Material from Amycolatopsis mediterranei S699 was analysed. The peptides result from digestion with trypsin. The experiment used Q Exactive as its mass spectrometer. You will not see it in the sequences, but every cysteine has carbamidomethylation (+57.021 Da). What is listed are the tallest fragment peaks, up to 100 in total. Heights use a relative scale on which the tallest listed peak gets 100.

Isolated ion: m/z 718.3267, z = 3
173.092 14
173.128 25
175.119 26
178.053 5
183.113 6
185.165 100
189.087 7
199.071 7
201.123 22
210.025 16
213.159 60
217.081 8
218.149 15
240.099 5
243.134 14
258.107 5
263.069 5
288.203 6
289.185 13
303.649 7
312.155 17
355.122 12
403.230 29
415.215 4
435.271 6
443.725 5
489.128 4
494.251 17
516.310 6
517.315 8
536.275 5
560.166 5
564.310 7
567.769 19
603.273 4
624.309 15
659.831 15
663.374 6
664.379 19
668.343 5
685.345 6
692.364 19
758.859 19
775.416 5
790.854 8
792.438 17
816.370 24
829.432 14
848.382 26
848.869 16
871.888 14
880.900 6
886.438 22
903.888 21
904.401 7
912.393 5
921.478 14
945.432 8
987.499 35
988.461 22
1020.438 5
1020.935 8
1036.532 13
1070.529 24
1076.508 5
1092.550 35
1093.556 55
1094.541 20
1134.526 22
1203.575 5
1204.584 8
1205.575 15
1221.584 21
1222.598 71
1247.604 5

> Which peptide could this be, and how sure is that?
1) LSEQDM[+15.9949]DAIM[+15.9949]TGHQEFIR [confident, 99%]

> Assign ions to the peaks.
173.128 [a2] | 175.119 [y1] | 183.113 [b2-18] | 201.123 [b2] | 288.203 [y2] | 312.155 [b3-18] | 415.215 [y6^2+] | 435.271 [y3] | 443.725 [y7^2+] | 494.251 [y8^2+] | 564.310 [y4] | 567.769 [y9^2+] | 624.309 [y10^2+] | 659.831 [y11^2+] | 692.364 [y5] | 758.859 [y13-64^2+] | 790.854 [y13^2+] | 816.370 [y14-64^2+] | 829.432 [y6] | 848.382 [y14^2+] | 886.438 [y7] | 903.888 [y15-17^2+] | 912.393 [y15^2+] | 987.499 [y8] | 1020.438 [y17^2+] | 1020.935 [y17^2+ isotope] | 1070.529 [y9-64] | 1134.526 [y9] | 1247.604 [y10]

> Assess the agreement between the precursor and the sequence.
Compared with the calculated m/z (718.3261), the error amounts to +0.8 ppm.

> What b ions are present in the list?
b2.

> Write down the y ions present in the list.
y1, y2, y3, y4, y5, y6, y7, y8, y9, y10, y11, y13, y14, y15 and y17.